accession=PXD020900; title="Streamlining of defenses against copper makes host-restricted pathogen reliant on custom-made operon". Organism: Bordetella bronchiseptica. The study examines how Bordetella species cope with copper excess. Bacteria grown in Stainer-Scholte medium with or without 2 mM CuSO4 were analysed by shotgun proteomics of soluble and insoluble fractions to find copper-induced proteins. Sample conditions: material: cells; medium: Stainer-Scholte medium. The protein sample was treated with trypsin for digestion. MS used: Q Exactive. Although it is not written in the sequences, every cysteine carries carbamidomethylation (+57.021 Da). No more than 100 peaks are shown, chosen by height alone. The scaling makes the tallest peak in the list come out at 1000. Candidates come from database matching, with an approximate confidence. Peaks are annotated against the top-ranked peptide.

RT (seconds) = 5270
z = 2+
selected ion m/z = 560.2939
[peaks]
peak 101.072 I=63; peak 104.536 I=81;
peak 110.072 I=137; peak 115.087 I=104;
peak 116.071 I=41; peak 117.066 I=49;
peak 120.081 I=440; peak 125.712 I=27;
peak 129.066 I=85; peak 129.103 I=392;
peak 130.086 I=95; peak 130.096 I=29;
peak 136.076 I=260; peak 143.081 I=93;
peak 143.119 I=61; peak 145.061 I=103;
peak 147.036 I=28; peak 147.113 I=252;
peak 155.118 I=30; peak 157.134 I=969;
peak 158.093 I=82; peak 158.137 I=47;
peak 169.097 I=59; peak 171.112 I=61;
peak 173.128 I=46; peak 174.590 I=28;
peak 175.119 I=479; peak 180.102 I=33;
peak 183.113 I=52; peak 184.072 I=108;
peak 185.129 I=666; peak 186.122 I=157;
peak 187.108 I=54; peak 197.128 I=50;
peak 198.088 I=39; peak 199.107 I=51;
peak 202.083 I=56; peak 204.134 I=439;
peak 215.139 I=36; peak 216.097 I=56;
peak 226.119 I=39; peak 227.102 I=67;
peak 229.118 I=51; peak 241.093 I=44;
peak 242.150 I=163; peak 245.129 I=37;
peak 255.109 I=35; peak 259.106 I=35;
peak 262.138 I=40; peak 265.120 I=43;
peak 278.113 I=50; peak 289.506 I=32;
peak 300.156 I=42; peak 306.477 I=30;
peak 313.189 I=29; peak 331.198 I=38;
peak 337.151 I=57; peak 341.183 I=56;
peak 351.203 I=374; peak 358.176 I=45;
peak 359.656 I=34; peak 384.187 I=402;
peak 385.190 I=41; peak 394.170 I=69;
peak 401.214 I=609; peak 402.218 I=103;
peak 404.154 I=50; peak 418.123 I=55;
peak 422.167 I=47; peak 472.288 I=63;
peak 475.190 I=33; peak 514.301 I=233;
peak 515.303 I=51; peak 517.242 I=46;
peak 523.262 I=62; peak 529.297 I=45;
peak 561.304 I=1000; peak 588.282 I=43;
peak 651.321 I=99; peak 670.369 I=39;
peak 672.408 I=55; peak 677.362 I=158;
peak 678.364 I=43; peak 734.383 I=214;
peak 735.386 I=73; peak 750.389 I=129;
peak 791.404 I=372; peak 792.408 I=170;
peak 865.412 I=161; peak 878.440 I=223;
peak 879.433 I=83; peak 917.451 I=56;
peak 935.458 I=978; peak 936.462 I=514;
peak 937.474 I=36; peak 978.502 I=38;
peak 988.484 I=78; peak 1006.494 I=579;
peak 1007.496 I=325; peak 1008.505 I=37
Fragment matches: 175.119 y1 +R | 401.214 y3 +PE | 514.301 y4 +L | 677.362 y5 +Y | 734.383 y6 +G | 791.404 y7 +G | 878.440 y8 +S | 935.458 y9 +G | 1006.494 y10 +A | 185.129 b2 +IA | 242.150 b3 +G | 158.093 y1-NH3 | 384.187 y3-NH3 | 917.451 y9-H2O | 988.484 y10-H2O | 588.282 b7-H2O | 157.134 a2 | 101.072 internal AG-CO | 117.066 internal GS-CO | 129.066 internal AG | 145.061 internal GS | 184.072 internal GSG-H2O | 198.088 internal AGS-H2O | 199.107 internal PE-CO | 202.083 internal GSG | 216.097 internal AGS | 227.102 internal PE | 259.106 internal GSGG | 278.113 internal GGY | 136.076 Imm-Y | 158.137 a2 M+1 | 385.190 y3-NH3 M+1 | 402.218 y3 M+1 | 515.303 y4 M+1 | 678.364 y5 M+1 | 735.386 y6 M+1 | 792.408 y7 M+1 | 936.462 y9 M+1 | 1007.496 y10 M+1 | 1008.505 y10 M+2
Candidates, best first: {"IAGSGGYLPER": 0.99}
Chemical formula: C49H78N14O16; Calculated monoisotopic mass: 1118.5720 Da; Mass error: +1.1 ppm; Share of listed intensity explained: 59%; Species: Bordetella bronchiseptica; Precursor neutral mass: 1118.573 Da; Stretches of unproven order: P9-E10